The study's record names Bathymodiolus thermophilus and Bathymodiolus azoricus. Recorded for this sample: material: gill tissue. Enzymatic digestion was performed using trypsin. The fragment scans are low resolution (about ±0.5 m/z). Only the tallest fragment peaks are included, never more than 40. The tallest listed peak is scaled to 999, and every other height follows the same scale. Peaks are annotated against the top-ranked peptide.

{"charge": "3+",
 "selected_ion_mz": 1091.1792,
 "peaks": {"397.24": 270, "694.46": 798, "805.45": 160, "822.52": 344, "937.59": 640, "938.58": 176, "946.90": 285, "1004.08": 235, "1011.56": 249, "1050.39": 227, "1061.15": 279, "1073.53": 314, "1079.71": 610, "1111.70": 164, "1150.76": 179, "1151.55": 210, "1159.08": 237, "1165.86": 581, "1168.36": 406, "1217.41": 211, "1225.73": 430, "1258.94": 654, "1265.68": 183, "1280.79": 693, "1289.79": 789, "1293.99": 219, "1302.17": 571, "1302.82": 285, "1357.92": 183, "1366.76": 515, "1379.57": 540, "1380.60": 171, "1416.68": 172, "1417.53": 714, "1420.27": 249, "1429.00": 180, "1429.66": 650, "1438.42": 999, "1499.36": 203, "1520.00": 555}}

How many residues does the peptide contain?
Length: 28 residues.

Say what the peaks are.
397.24 y3; 694.46 y6; 822.52 y7; 937.59 y8; 1151.55 y10; 1265.68 y11; 1165.86 y20 2+; 1258.94 y21 2+; 1302.17 y22 2+; 1366.76 y23 2+; 1417.53 y24 2+; 946.90 b16 2+; 1004.08 b17 2+; 1061.15 b18 2+; 1111.70 b19 2+; 1168.36 b20 2+; 1225.73 b21 2+; 1289.79 b22 2+; 1438.42 b25 2+; 1520.00 b26 2+; 805.45 y7-NH3; 1357.92 y23-H2O 2+; 1159.08 b20-H2O 2+; 1280.79 b22-H2O 2+; 1379.57 y12 or b24-H2O 2+; 938.58 y8 isotope

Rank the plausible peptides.
GFAYTESWDNEQTHLLNNTLDQPTVYSK
Conf.: confident

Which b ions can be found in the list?
b16, b17, b18, b19, b20, b21, b22, b25 and b26.